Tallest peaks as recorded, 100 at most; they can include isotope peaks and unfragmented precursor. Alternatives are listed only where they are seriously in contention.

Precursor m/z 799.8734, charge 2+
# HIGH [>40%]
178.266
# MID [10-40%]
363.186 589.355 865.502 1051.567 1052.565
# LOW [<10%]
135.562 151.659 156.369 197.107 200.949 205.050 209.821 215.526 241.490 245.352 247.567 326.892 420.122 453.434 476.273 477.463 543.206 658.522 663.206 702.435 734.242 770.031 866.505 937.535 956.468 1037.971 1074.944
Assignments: 589.355 (y5); 1051.567 (y9); 865.502 (y7); 1052.565 (y9 13C); 363.186 (y3); 702.435 (y6); 663.206 (b5); 420.122 (b3); 476.273 (y4); 734.242 (b6); 866.505 (y7 13C)
Peptide: C(pyrocam)EFQDAYILLSEK
P(correct): 0.70
Precursor neutral mass: 1597.732 Da

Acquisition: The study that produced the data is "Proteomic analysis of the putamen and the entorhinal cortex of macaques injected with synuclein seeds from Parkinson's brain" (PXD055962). Conditions of this sample: organism: Papio (baboon). Proteins were subjected to digestion with trypsin. Mass spectrometer Orbitrap Fusion Lumos, fragmentation HCD.